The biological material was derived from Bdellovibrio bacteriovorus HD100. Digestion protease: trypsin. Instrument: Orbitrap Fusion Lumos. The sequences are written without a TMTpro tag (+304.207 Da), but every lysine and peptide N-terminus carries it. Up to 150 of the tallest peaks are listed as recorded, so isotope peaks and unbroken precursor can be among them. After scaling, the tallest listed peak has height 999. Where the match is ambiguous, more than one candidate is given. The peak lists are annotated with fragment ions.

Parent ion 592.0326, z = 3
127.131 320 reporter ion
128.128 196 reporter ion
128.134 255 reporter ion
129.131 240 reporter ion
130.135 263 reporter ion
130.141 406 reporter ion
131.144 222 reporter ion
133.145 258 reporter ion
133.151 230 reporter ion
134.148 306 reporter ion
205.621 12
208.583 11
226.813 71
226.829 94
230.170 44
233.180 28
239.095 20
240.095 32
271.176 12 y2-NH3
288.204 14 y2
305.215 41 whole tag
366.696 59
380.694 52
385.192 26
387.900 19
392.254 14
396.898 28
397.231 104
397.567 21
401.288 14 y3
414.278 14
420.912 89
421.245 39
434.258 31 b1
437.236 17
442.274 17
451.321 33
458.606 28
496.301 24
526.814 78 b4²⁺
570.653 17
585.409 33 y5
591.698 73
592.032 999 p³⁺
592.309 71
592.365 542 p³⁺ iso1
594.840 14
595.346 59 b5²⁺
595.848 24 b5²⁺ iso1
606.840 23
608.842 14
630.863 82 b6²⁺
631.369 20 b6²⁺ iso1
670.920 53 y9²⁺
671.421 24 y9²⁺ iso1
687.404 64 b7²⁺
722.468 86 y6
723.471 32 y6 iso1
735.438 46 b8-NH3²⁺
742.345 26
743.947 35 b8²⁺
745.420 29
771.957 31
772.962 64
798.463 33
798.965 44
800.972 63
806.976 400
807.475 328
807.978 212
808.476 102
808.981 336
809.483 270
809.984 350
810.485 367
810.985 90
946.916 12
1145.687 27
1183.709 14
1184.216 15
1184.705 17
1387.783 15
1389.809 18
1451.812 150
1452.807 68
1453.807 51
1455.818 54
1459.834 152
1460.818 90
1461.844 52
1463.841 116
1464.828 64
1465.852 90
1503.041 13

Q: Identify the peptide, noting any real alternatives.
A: EGKEHAILLR
Assignment confidence: 99%

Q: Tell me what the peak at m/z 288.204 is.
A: The ion y2 accounts for m/z 288.204: the last 2 residues (LR), charge 1+.